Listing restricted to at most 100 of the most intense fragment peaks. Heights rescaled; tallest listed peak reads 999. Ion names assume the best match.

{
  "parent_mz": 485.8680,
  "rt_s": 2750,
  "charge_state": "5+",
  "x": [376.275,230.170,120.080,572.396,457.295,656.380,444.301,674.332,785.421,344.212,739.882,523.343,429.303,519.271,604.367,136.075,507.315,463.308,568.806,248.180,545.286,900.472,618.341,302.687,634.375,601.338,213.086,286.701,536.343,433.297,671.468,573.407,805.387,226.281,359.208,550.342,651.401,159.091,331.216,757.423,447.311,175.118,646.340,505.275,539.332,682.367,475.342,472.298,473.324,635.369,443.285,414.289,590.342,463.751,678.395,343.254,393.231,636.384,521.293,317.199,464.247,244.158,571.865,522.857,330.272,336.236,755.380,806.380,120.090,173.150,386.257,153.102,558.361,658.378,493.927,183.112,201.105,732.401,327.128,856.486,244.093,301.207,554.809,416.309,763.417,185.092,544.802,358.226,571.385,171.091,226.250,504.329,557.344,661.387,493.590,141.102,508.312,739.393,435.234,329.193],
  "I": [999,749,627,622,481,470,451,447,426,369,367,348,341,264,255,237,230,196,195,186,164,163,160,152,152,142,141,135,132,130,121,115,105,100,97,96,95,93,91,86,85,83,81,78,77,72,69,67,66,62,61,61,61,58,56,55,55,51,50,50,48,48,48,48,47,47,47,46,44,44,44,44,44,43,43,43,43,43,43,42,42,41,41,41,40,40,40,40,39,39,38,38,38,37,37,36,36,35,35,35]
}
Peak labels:
  136.075 imm(Y)
  230.170 tag ion
  302.687 y3++
  343.254 b1
  376.275 y1
  493.590 b10+++
  493.927 b10+++ M+1
  507.315 y2
  519.271 b6++
  568.806 b7++
  604.367 y3
  618.341 b8++
  682.367 b9++
  739.882 b10++
  763.417 b4
  900.472 b5
First choice: [TMT6plex]-LYEQHHVVQDMLVPMK[TMT6plex] - 98%
PTMs: a TMT 6/10/11-plex tag on the N-terminus and a TMT 6/10/11-plex tag on K16; Molecular formula: C104[13C]8H179N25[15N]2O28S2; Theoretical neutral mass: 2424.3063 Da; Bond coverage: 11 of 15; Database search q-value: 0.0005; Protein: Delta(24)-sterol reductase (DHCR24, Q15392); Organism: Homo sapiens; Measured neutral mass: 2424.304 Da

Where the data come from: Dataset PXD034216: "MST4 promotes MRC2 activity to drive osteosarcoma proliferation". Origin (species): Homo sapiens. Recorded for this sample: strain: SaOS-2; material: osteosarcoma cells; tmt mix: MST4 overexpression and empty vector control, three replicates each. Enzymatic digestion was performed using trypsin. Instrument: Orbitrap Fusion, HCD.